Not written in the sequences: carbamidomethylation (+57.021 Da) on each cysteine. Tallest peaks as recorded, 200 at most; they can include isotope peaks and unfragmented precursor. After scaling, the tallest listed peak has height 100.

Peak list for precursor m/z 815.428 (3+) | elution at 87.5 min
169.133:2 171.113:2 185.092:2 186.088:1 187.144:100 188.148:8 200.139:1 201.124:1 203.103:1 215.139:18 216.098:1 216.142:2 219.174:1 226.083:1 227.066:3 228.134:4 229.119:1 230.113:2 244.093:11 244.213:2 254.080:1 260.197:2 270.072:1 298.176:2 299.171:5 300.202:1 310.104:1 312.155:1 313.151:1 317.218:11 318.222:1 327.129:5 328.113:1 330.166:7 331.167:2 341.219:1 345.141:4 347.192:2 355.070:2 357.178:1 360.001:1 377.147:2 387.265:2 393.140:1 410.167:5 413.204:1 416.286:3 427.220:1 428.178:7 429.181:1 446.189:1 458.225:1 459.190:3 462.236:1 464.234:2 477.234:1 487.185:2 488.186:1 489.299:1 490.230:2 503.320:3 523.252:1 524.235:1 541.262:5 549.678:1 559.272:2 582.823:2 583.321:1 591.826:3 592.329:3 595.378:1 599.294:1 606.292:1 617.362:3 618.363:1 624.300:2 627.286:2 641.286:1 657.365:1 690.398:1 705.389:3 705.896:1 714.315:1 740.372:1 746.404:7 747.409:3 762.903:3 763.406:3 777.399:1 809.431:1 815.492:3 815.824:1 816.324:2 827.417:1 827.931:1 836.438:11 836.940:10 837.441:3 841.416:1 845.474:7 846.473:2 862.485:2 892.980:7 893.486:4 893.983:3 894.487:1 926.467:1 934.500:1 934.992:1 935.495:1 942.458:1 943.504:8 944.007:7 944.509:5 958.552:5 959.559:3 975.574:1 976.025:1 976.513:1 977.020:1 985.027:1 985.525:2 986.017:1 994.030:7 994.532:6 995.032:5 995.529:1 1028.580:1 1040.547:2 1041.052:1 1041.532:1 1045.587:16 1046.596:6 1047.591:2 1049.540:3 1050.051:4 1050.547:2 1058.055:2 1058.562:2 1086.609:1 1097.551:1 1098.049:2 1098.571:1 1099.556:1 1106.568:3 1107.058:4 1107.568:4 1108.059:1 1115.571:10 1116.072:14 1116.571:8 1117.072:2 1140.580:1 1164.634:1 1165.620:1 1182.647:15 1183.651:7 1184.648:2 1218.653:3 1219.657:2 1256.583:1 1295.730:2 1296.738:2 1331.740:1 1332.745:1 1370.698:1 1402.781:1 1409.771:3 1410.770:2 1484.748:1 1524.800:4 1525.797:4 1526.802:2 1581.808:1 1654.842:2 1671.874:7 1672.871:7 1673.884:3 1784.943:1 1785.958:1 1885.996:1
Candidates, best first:
* TIDQTTIFDNLHSLVENSVGLK | 99%
Calculated monoisotopic mass: 2443.2595 Da | Intensity explained: 79% | Observed mass: 2443.262 Da | Residues whose order the peaks leave open: T1-I2, L21-K22
Fragment matches: y2 +LK at 260.197, y3 +G at 317.218, y4 +V at 416.286, y5 +S at 503.320, y6 +N at 617.362, y7 +E at 746.404, y8 +V at 845.474, y9 +L at 958.552, y10 +S at 1045.587, y11 +H at 1182.647, y11²⁺ at 591.826, y12 +L at 1295.730, y13 +N at 1409.771, y13²⁺ at 705.389, y14 +D at 1524.800, y14²⁺ at 762.903, y15 +F at 1671.874, y15²⁺ at 836.438, y16 +I at 1784.943, y16²⁺ at 892.980, y17 +T at 1885.996, y17²⁺ at 943.504, y18²⁺ +T at 994.030, y19²⁺ +Q at 1058.055, y20²⁺ +D at 1115.571, b2 +TI at 215.139, b3 +D at 330.166, b4 +Q at 458.225, b5 +T at 559.272, y11-H2O at 1164.634, y11-NH3 at 1165.620, y11-H2O²⁺ at 582.823, y15-NH3 at 1654.842, y15-NH3²⁺ at 827.931, y17-H2O²⁺ at 934.500, y18-H2O²⁺ at 985.027, y19-NH3²⁺ at 1049.540, y20-H2O²⁺ at 1106.568, b3-H2O at 312.155, b5-H2O at 541.262, b21-H2O²⁺ at 1140.580, a2 at 187.144, prec-H2O³⁺ at 809.431, int(GL) at 171.113, int(TT-H2O) at 185.092, int(NL-CO) at 200.139, int(SL) at 201.124, int(TT) at 203.103, int(DQ-CO) at 216.098, int(NL) at 228.134, int(ID) at 229.119, int(QT) at 230.113, int(DQ) at 244.093, int(DQT-H2O) at 327.129, int(DQT) at 345.141, int(IDQ) at 357.178, int(FDN) at 377.147, int(DQTT) at 446.189, int(TIFD) at 477.234, int(IFDN) at 490.230, a2 iso1 at 188.148, b2 iso1 at 216.142, y3 iso1 at 318.222, b3 iso1 at 331.167, y11-H2O²⁺ iso1 at 583.321, y11²⁺ iso1 at 592.329, y6 iso1 at 618.363, y13²⁺ iso1 at 705.896, y7 iso1 at 747.409, y14²⁺ iso1 at 763.406, y15²⁺ iso1 at 836.940, y15²⁺ iso2 at 837.441, y8 iso1 at 846.473, y16²⁺ iso1 at 893.486, y16²⁺ iso2 at 893.983, y16²⁺ iso3 at 894.487, y17²⁺ iso1 at 944.007, y17²⁺ iso2 at 944.509, y9 iso1 at 959.559, y18-H2O²⁺ iso1 at 985.525, y18-H2O²⁺ iso2 at 986.017, y18²⁺ iso1 at 994.532, y18²⁺ iso2 at 995.032, y18²⁺ iso3 at 995.529, y10 iso1 at 1046.596, y10 iso2 at 1047.591, y19-NH3²⁺ iso1 at 1050.051, y19-NH3²⁺ iso2 at 1050.547, y19²⁺ iso1 at 1058.562, y20²⁺ iso1 at 1116.072, y20²⁺ iso2 at 1116.571, y20²⁺ iso3 at 1117.072, y11 iso1 at 1183.651, y11 iso2 at 1184.648, y12 iso1 at 1296.738, y13 iso1 at 1410.770, y14 iso1 at 1525.797, y14 iso2 at 1526.802, y15 iso1 at 1672.871, y15 iso2 at 1673.884, y16 iso1 at 1785.958

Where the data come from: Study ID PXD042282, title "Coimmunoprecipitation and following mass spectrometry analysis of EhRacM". Organism of origin: Entamoeba histolytica HM-1:IMSS. The sample: strain: HM-1:IMSS; material: trophozoites; genotype: HA-EhRacM overexpression; treatment: DSP crosslinking; medium: BIS medium; extract: anti-HA co-immunoprecipitation eluate. The digesting enzyme was trypsin. Mass spectrometer used: Orbitrap Fusion Lumos.